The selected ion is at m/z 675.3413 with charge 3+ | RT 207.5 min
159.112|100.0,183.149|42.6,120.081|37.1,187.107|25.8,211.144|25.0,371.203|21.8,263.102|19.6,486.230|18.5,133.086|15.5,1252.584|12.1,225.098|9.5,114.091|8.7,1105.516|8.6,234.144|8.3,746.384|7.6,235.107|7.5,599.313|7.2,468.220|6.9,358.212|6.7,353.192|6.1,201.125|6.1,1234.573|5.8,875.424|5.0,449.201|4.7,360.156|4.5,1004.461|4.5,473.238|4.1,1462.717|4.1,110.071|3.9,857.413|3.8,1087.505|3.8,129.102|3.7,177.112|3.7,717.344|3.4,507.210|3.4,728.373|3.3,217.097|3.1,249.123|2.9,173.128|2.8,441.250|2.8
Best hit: SVFDIPIFTEEFLN(deam)HSK
Estimated confidence: 99%
Elemental formula: C95H138N20O29
Calculated monoisotopic mass: 2022.9939 Da
Error: +4.1 ppm
Cleavages seen: 12 of 16
Protein: High mobility group protein 20A (HMG20A, Q9NP66)
Species: Homo sapiens
Precursor neutral mass: 2023.002 Da
Annotation:
- y2, 234.144
- y3, 371.203
- y4, 486.230
- y5, 599.313
- y6, 746.384
- y7, 875.424
- y8, 1004.461
- y9, 1105.516
- y10, 1252.584
- y12, 1462.717
- b2, 187.107
- b4, 449.201
- y1-H2O, 129.102
- y3-H2O, 353.192
- y4-H2O, 468.220
- y4-NH3^2, 235.107
- y6-H2O, 728.373
- y7-H2O, 857.413
- y9-H2O, 1087.505
- y10-H2O, 1234.573
- a2, 159.112
- int IP-CO, 183.149
- int IP, 211.144
- int HS, 225.098
- int FT, 249.123
- int FD, 263.102
- int PIF, 358.212
- int FDIP, 473.238
- int FTEE, 507.210
- int PIFTEE, 717.344
- imm. H, 110.071
- imm. F, 120.081

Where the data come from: Sample species: Homo sapiens. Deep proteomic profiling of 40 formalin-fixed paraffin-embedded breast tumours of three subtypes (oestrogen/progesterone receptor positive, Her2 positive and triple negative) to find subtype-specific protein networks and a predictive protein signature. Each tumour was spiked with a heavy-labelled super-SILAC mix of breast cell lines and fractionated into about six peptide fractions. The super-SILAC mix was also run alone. Sample details: material: breast tumour tissue (FFPE) spiked with super-SILAC mix. Protein digestion was performed with trypsin. Frag. method: HCD.